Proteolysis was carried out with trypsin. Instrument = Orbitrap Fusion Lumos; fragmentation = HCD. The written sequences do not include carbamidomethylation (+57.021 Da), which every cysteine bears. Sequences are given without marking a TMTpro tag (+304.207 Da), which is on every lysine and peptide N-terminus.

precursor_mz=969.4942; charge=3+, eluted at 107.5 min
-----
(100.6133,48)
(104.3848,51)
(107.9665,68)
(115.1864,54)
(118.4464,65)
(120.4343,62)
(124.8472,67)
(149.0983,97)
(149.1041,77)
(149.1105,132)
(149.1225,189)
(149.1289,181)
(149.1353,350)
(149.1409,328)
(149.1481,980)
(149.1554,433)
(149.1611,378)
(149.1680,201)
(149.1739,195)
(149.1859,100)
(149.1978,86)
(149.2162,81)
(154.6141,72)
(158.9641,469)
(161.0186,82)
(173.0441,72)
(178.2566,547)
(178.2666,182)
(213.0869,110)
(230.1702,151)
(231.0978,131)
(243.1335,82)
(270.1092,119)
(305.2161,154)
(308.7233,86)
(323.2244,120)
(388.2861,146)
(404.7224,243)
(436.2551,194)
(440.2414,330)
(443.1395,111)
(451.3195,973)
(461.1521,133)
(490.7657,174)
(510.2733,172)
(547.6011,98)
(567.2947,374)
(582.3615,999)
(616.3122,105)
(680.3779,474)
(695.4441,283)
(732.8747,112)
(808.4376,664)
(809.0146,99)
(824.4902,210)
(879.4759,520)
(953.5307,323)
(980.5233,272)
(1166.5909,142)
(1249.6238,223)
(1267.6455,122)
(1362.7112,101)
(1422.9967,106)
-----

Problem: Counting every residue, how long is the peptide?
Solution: It contains 20 residues.

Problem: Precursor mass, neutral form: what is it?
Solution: From (m/z − 1.00728) × 3 we get 2905.461 Da.

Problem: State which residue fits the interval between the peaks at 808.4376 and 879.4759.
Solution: The peaks are 71.0383 apart, matching alanine (A) with residue mass 71.0371.

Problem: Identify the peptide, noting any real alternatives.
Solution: MMLQATGETITEDDIEELMK (confidence 99%)

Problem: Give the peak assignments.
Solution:
ion	m/z
y2	582.3615
y1	451.3195
b4	808.4376
b5	879.4759
b3	680.3779
b2	567.2947
y5	953.5307
y3	695.4441
b6	980.5233
b9-H2O	1249.6238
y4	824.4902
b1	436.2551
tag ion	305.2161
b8	1166.5909
int TEDD	461.1521
int ET	231.0978
b9	1267.6455
int ET-H2O	213.0869
b10-H2O	1362.7112
int IE	243.1335